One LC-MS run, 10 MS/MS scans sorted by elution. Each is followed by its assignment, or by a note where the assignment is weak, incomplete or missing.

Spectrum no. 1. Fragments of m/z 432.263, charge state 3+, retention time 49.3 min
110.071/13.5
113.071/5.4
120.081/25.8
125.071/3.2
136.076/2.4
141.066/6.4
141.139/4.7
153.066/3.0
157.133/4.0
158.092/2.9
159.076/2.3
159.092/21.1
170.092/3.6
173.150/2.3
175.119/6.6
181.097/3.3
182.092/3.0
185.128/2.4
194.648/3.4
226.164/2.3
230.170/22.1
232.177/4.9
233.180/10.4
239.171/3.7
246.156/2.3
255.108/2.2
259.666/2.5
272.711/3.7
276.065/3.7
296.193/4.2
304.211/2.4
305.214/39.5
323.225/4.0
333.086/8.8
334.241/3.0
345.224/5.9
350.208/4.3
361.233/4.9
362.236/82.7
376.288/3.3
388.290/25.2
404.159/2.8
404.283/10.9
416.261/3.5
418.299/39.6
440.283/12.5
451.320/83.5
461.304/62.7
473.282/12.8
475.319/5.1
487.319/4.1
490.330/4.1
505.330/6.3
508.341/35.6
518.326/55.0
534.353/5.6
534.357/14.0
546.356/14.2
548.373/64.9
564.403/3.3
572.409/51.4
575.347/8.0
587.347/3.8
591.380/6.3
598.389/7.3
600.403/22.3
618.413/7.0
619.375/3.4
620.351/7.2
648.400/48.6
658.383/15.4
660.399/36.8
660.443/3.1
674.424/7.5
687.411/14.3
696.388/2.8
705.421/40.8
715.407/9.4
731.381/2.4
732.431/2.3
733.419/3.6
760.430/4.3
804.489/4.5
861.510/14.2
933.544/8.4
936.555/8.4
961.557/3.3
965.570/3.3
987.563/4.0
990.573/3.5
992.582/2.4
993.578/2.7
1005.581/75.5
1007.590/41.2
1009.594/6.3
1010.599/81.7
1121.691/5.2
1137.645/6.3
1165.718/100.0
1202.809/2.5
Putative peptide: (tmtpro)-GVGWT(-h2o)GK(tmtpro) (prob. 90%)
Modified residues: a TMTpro tag on the N-terminus, dehydration on T5 and a TMTpro tag on K7
Formula: C48[13C]14H97N11[15N]4O14
From protein: Sodium- and chloride-dependent GABA transporter 1 (Slc6a1, P23978)
Protein positions: 232-238
Fragment assignments: 159.092 (imm W), 226.164 (y1²⁺), 296.193 (y3²⁺), 305.214 (intact tag), 334.241 (a1), 362.236 (b1), 451.320 (y1), 461.304 (b2), 490.330 (a3), 508.341 (y2), 518.326 (b3), 591.380 (y3), 760.430 (y4-NH3), 933.544 (y6)

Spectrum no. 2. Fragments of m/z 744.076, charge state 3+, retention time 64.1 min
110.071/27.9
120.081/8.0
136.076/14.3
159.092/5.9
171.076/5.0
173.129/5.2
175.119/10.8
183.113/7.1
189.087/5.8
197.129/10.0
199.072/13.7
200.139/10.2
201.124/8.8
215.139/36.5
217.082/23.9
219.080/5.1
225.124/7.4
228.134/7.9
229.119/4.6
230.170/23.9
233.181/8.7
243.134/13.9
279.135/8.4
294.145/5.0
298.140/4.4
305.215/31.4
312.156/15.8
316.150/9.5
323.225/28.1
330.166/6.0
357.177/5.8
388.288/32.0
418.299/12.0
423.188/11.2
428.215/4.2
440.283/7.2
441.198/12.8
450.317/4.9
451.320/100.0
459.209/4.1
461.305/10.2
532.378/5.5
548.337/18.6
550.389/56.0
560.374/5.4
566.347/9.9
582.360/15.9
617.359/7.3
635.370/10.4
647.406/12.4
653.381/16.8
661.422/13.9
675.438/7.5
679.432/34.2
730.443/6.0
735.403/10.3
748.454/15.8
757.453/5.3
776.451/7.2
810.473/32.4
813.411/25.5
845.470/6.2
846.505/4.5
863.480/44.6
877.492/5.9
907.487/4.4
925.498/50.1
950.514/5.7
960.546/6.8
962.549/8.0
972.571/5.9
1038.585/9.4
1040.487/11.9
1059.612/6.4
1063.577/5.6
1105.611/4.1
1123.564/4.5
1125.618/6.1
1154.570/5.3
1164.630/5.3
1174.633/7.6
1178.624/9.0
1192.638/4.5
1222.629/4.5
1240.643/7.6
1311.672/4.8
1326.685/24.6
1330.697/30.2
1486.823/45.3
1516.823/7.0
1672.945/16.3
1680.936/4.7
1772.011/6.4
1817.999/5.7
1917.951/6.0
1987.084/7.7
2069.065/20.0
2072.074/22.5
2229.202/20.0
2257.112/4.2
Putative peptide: ELSEVK(tmtpro)DSLDMEVK(tmtpro) (prob. 99%)
Modified residues: a TMTpro tag on K6 and a TMTpro tag on K14
Formula: C84[13C]14H166N18[15N]4O33S
From protein: Endophilin-A1 (Sh3gl2, O35179)
Protein positions: 123-136
Fragment assignments: 215.139 (a2), 225.124 (b2-H2O), 243.134 (b2), 298.140 (SEV-H2O internal), 305.215 (intact tag), 312.156 (b3-H2O), 316.150 (SEV internal), 330.166 (b3), 441.198 (b4-H2O), 451.320 (y1), 459.209 (b4), 532.378 (y2-H2O), 550.389 (y2), 617.359 (K(tmtpro)DS-H2O internal), 635.370 (K(tmtpro)DS internal), 647.406 (VK(tmtpro)D internal), 661.422 (y3-H2O), 679.432 (y3), 748.454 (SEVK(tmtpro) internal), 776.451 (EVK(tmtpro)D internal), 810.473 (y4), 907.487 (y5-H2O), 925.498 (y5), 972.571 (b6-H2O), 1038.585 (y6), 1105.611 (b7), 1125.618 (y7), 1174.633 (b8-H2O), 1192.638 (b8), 1222.629 (y8-H2O), 1240.643 (y8), 1672.945 (y9), 1772.011 (y10)

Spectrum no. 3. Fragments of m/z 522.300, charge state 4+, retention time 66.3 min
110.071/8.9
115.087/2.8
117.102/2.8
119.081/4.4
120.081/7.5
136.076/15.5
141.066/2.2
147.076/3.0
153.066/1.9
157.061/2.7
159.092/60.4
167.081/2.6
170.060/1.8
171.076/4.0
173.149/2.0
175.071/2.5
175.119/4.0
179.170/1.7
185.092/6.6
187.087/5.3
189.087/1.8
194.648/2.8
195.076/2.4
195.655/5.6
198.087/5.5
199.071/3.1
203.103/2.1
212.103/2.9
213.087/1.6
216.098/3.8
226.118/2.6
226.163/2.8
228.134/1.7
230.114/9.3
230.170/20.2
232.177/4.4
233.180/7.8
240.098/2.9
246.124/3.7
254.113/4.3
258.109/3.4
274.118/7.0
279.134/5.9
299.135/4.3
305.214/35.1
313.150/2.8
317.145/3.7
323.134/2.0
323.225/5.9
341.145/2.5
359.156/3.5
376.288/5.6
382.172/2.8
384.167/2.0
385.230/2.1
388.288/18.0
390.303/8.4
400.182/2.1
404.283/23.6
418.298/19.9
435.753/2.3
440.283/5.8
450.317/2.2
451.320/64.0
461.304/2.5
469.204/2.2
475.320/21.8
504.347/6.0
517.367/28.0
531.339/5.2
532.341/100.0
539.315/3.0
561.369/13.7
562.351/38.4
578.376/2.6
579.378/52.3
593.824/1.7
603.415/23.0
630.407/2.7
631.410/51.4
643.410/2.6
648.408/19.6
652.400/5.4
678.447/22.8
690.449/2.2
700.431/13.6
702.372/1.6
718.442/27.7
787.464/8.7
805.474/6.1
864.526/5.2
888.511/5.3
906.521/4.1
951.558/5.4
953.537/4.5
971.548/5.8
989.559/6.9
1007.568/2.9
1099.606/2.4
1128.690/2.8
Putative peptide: (tmtpro)-IGGVSSTTQSWVQK(tmtpro) (prob. 99%)
Modified residues: a TMTpro tag on the N-terminus and a TMTpro tag on K14
Formula: C80[13C]14H154N20[15N]4O28
Fragment assignments: 147.076 (SS-CO internal), 157.061 (SS-H2O internal), 159.092 (imm W), 171.076 (ST-H2O internal), 175.071 (SS internal), 185.092 (TT-H2O internal), 189.087 (ST internal), 198.087 (QS-H2O internal), 203.103 (TT internal), 212.103 (TQ-H2O internal), 216.098 (QS internal), 226.163 (y1²⁺), 228.134 (VQ internal), 230.114 (TQ internal), 246.124 (SW-CO internal), 274.118 (SW internal), 299.135 (TQS-H2O internal), 305.214 (intact tag), 317.145 (TQS internal), 390.303 (a1), 418.298 (b1), 451.320 (y1), 475.320 (b2), 504.347 (a3), 532.341 (b3), 561.369 (y2-H2O), 562.351 (y2-NH3), 579.378 (y2), 603.415 (a4), 631.410 (b4), 678.447 (y3), 690.449 (a5), 700.431 (b5-H2O), 718.442 (b5), 787.464 (b6-H2O), 805.474 (b6), 864.526 (y4), 888.511 (b7-H2O), 906.521 (b7), 951.558 (y5), 989.559 (b8-H2O), 1007.568 (b8)

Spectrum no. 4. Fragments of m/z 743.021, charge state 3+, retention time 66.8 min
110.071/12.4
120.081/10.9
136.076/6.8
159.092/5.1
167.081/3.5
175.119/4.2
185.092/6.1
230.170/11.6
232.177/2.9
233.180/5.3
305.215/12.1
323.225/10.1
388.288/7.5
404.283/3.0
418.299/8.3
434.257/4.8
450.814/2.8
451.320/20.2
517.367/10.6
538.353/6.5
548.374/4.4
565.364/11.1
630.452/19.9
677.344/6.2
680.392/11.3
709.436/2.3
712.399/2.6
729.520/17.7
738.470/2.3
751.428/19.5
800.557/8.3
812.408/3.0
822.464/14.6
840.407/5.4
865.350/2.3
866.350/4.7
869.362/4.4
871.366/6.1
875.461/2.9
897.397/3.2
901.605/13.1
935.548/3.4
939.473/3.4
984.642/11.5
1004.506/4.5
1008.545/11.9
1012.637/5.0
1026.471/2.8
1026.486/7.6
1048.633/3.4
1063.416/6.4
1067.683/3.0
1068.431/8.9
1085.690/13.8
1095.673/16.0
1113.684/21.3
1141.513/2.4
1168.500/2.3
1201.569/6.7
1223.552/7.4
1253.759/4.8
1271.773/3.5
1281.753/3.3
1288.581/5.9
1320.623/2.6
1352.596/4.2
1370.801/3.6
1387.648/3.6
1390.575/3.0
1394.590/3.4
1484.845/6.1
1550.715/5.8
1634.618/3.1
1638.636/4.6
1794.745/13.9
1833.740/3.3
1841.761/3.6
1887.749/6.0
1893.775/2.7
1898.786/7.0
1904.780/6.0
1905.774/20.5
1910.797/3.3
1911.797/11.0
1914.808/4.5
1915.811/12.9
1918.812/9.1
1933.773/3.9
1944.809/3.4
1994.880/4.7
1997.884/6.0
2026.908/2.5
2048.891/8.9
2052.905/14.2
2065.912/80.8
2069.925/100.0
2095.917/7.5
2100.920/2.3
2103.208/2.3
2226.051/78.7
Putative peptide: (tmtpro)-ENEYVFDEYTC(cam)K(tmtpro) and a sodium ion in place of a proton (+21.982 Da), position not fixed by the fragments (prob. 40%); or something else (prob. 60%)
Fragment assignments: 120.081 (imm F), 136.076 (imm Y), 305.215 (intact tag), 434.257 (b1), 451.320 (y1), 677.344 (b3), 712.399 (y3), 812.408 (a4), 840.407 (b4), 875.461 (y4), 897.397 (y11²⁺), 939.473 (b5), 1026.486 (y5), 1141.513 (y6), 1201.569 (b7), 1288.581 (y7), 1352.596 (b8), 1387.648 (y8), 1550.715 (y9)

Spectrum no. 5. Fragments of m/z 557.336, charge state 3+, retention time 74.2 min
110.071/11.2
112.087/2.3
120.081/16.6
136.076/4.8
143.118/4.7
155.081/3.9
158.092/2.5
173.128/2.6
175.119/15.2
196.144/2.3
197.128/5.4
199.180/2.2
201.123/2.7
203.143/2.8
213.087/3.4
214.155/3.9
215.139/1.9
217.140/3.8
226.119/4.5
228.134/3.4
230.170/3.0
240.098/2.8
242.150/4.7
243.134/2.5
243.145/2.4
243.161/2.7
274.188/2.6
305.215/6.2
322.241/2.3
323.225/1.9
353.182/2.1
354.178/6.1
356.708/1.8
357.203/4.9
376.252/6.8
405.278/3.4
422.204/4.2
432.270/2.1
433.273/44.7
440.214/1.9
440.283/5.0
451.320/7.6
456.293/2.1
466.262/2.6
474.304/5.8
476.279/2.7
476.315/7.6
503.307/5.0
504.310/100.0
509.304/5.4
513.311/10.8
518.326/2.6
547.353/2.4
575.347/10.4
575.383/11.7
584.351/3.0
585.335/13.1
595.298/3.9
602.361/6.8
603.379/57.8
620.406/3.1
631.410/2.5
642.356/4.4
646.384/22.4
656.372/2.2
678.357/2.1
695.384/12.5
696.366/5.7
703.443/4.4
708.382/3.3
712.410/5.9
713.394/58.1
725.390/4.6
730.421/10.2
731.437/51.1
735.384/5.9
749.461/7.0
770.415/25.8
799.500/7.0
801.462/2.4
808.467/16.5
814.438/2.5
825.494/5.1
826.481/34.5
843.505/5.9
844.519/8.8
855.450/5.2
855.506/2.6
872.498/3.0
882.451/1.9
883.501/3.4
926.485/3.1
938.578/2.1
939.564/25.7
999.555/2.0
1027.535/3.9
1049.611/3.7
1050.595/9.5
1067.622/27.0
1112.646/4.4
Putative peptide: no reliable match

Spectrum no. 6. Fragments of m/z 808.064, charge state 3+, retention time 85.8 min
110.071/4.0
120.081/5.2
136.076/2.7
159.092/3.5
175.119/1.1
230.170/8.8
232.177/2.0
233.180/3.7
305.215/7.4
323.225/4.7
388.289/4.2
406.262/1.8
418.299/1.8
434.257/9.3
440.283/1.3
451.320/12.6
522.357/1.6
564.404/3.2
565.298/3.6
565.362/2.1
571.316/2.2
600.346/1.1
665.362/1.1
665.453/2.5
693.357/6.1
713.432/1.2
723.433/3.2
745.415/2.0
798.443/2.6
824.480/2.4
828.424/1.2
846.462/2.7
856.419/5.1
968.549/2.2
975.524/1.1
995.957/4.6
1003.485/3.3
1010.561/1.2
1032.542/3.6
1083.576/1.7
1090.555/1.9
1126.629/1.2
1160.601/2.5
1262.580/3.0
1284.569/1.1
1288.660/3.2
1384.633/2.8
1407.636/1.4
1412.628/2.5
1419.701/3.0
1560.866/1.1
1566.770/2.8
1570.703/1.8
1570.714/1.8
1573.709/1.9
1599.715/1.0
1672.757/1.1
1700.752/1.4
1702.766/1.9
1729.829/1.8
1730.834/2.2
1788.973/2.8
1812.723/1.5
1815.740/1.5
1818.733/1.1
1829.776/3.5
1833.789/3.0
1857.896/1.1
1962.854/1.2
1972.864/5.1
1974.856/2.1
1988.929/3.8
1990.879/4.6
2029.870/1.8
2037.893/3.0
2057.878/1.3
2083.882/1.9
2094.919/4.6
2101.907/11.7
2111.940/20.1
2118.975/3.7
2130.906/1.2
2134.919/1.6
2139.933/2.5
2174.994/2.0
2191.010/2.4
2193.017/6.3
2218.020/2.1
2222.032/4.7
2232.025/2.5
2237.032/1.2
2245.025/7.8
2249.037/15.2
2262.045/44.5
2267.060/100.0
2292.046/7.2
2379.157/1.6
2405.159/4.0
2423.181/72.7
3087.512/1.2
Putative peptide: no confident match

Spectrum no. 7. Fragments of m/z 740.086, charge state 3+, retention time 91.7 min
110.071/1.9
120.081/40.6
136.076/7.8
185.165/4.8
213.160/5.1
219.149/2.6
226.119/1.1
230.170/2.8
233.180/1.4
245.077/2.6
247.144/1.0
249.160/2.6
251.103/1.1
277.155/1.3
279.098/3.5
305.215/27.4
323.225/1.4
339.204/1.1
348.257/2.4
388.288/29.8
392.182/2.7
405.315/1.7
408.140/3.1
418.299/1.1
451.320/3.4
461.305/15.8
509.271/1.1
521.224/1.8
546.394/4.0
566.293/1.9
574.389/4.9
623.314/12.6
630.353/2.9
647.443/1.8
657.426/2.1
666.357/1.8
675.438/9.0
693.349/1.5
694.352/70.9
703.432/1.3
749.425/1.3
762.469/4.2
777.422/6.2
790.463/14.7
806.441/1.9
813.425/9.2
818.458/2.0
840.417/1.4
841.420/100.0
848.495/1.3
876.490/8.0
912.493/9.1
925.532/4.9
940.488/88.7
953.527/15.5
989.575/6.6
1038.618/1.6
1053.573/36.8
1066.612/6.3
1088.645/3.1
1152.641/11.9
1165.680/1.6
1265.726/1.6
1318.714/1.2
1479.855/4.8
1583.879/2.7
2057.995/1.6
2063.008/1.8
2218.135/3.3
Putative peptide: (tmtpro)-GM(ox)GGAFVLVLYDE(-h2o)IK(tmtpro) (prob. 60%); or something else (prob. 40%)
Fragment assignments: 120.081 (imm F), 136.076 (imm Y), 185.165 (VL-CO internal), 213.160 (VL internal), 219.149 (FV-CO internal), 247.144 (FV internal), 249.160 (LY-CO internal), 251.103 (YD-CO internal), 277.155 (LY internal), 279.098 (YD internal), 305.215 (intact tag), 392.182 (LYD internal), 451.320 (y1), 509.271 (b2), 546.394 (y2-H2O), 566.293 (b3), 623.314 (b4), 630.353 (b5-CH4SO), 657.426 (y3-H2O), 666.357 (a5), 675.438 (y3), 694.352 (b5), 777.422 (b6-CH4SO), 790.463 (y4), 813.425 (a6), 841.420 (b6), 876.490 (b7-CH4SO), 912.493 (a7), 940.488 (b7), 953.527 (y5), 989.575 (b8-CH4SO), 1053.573 (b8), 1066.612 (y6), 1088.645 (b9-CH4SO), 1152.641 (b9), 1165.680 (y7), 1265.726 (b10)

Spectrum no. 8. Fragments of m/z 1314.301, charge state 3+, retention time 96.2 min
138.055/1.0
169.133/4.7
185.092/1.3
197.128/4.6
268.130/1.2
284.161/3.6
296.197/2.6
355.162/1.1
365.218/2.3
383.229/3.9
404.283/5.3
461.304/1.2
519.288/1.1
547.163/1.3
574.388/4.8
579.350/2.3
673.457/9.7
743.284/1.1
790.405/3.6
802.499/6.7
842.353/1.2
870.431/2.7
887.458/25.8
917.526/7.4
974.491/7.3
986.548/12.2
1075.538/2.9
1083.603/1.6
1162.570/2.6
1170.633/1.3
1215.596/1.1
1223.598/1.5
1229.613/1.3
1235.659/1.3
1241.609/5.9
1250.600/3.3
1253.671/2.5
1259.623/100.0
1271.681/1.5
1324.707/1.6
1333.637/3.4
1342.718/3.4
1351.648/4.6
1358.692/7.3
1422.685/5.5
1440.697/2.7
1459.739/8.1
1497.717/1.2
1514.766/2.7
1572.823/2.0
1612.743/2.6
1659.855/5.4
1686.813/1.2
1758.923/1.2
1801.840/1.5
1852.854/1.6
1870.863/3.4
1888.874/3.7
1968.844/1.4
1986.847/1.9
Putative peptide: (tmtpro)-VGLVEDS(ph)PSTAGDGDDSPVVSLTVPSTSPPSSSGLSR (prob. 98%)
Modified residues: a TMTpro tag on the N-terminus and phosphorylation on S7
Formula: C156[13C]7H268N41[15N]2O67P
From protein: Phosphofurin acidic cluster sorting protein 1 (Pacs1, O88588)
Protein positions: 752-788
Fragment assignments: 169.133 (PV-CO internal), 185.092 (PS internal), 197.128 (PV internal), 284.161 (SPV internal), 296.197 (PVV internal), 383.229 (SPVV internal), 404.283 (b1), 461.304 (b2), 519.288 (y5), 574.388 (b3), 673.457 (b4), 790.405 (y8), 802.499 (b5), 870.431 (y9-NH3), 887.458 (y9), 917.526 (b6), 974.491 (y10), 986.548 (b7-H3PO4), 1075.538 (y11), 1083.603 (b8-H3PO4), 1162.570 (y12), 1170.633 (b9-H3PO4), 1241.609 (y13-H2O), 1250.600 (b9-H2O), 1259.623 (y13), 1271.681 (b10-H3PO4), 1342.718 (b11-H3PO4), 1351.648 (b10-H2O), 1358.692 (y14), 1422.685 (b11-H2O), 1440.697 (b11), 1459.739 (y15), 1497.717 (b12), 1514.766 (b13-H3PO4), 1572.823 (y16), 1612.743 (b13), 1659.855 (y17), 1686.813 (b15-H3PO4), 1758.923 (y18), 1801.840 (b16-H3PO4), 1888.874 (b17-H3PO4), 1968.844 (b17-H2O), 1986.847 (b17)

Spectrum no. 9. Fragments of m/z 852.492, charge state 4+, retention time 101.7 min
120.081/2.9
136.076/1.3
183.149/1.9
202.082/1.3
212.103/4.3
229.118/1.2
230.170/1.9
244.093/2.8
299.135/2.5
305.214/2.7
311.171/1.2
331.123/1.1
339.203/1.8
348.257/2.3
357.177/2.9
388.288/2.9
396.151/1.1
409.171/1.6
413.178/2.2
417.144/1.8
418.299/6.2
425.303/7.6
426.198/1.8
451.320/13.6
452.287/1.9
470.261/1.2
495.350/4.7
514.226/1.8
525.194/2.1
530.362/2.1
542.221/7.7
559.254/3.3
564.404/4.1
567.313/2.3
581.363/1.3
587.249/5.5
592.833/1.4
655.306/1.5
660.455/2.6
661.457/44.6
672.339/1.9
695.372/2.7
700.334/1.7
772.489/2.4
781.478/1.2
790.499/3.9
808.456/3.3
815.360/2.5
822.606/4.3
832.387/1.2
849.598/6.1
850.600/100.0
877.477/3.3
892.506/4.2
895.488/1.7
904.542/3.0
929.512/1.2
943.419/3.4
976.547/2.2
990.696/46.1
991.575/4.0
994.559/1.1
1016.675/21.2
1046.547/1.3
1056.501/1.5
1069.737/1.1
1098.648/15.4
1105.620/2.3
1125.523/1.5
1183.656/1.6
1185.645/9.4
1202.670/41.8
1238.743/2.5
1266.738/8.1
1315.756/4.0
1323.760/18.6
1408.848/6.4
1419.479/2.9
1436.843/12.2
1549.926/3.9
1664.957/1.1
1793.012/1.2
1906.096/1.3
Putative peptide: (tmtpro)-LK(tmtpro)PC(triox)PAGIIDQLSVIPNSNEPLK(tmtpro) (prob. 90%)
Modified residues: a TMTpro tag on the N-terminus, a TMTpro tag on K2, trioxidation on C4 and a TMTpro tag on K23
Formula: C133[13C]21H259N31[15N]6O45S
From protein: WD repeat-containing protein 7 (Wdr7, Q9ERH3)
Protein positions: 386-408
Fragment assignments: 202.082 (NS internal), 212.103 (PN internal), 229.118 (ID internal), 244.093 (DQ internal), 299.135 (PNS internal), 305.214 (intact tag), 331.123 (SNE internal), 339.203 (PAGI internal), 357.177 (IDQ internal), 413.178 (PNSN internal), 417.144 (PC(triox)PA internal), 418.299 (b1), 451.320 (y1), 452.287 (PAGII internal), 470.261 (IIDQ internal), 530.362 (K(tmtpro)P internal), 542.221 (PNSNE internal), 564.404 (y2), 567.313 (PAGIID internal), 587.249 (PC(triox)PAGI internal), 592.833 (y8-H2O²⁺), 661.457 (y3), 772.489 (y4-H2O), 790.499 (y4), 822.606 (a2), 850.600 (b2), 904.542 (y5), 929.512 (y14²⁺), 991.575 (y6), 1098.648 (b4), 1105.620 (y7), 1185.645 (y8-NH3), 1202.670 (y8), 1238.743 (a6), 1266.738 (b6), 1315.756 (y9), 1323.760 (b7), 1408.848 (a8), 1436.843 (b8), 1549.926 (b9), 1664.957 (b10), 1793.012 (b11), 1906.096 (b12)

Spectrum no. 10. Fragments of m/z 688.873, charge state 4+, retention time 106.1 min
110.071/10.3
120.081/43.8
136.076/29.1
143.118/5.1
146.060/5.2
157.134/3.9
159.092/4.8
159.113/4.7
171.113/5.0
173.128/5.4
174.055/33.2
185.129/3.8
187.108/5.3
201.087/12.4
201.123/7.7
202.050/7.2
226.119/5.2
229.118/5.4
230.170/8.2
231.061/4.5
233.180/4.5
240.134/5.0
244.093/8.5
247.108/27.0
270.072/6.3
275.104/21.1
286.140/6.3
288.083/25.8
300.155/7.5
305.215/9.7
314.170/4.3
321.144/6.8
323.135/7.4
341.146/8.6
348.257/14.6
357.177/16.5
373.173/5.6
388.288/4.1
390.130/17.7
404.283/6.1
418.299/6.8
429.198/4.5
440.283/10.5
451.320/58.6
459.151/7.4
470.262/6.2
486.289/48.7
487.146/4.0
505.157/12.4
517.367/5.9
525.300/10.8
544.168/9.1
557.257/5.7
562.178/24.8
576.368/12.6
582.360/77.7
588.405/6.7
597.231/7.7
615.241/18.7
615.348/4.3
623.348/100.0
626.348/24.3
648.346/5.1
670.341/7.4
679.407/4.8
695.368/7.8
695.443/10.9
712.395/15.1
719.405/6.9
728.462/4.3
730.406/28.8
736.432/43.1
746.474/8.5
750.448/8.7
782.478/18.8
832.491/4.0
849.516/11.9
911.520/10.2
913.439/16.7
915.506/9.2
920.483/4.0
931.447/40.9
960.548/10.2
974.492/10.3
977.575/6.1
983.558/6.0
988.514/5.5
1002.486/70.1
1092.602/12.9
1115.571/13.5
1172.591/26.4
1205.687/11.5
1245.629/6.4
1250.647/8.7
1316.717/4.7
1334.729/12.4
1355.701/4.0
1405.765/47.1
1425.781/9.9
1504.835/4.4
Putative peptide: (tmtpro)-GYTSW(diox)AIGLSVADLAESIMK(tmtpro) (prob. 90%)
Modified residues: a TMTpro tag on the N-terminus, dioxidation on W5 and a TMTpro tag on K20
Formula: C111[13C]14H200N24[15N]4O38S
Fragment assignments: 136.076 (imm Y), 159.092 (imm W), 286.140 (VAD internal), 300.155 (ADL internal), 305.215 (intact tag), 314.170 (LAE internal), 373.173 (SVAD internal), 429.198 (DLAE internal), 451.320 (y1), 525.300 (b2), 582.360 (y2), 626.348 (b3), 695.368 (b4-H2O), 695.443 (y3), 782.478 (y4), 911.520 (y5), 913.439 (b5-H2O), 931.447 (b5), 974.492 (a6), 1002.486 (b6), 1115.571 (b7), 1172.591 (b8)

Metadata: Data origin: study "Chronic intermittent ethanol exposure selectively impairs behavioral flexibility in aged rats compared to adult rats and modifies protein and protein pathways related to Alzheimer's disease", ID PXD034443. Sample organism: Rattus norvegicus. Recorded for this sample: material: hippocampus; time: young adult (8 weeks old at start); tmt mix: ethanol gavage and water gavage rats; fraction: 14. Enzymatic digestion was performed using trypsin. Instrument for these spectra: Q Exactive HF.